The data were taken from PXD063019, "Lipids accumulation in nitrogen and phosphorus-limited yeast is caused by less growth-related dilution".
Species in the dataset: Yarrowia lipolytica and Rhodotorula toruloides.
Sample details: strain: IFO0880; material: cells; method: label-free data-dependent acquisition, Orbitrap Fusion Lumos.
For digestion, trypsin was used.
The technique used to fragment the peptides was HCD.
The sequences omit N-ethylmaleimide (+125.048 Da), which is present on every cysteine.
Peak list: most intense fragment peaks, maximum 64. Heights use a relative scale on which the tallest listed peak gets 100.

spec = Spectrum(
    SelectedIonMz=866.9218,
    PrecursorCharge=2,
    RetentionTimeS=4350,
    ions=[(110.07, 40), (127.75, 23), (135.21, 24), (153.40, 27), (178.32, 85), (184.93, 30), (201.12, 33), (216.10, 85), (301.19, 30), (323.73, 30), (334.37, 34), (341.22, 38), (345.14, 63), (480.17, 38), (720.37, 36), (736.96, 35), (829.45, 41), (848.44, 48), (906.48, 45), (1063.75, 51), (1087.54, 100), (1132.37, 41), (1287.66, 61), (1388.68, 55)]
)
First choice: TNETSIEEGVAHIVAY
Reliability: probable
Elemental formula: C75H117N19O28; Mass error: -1.4 ppm; Matched intensity: 41%; Organism: Rhodotorula toruloides; Observed mass: 1731.829 Da
Peaks accounted for: 829.45 y8, 1087.54 y10, 1287.66 y12, 1388.68 y13, 216.10 b2, 345.14 b3, 110.07 imm H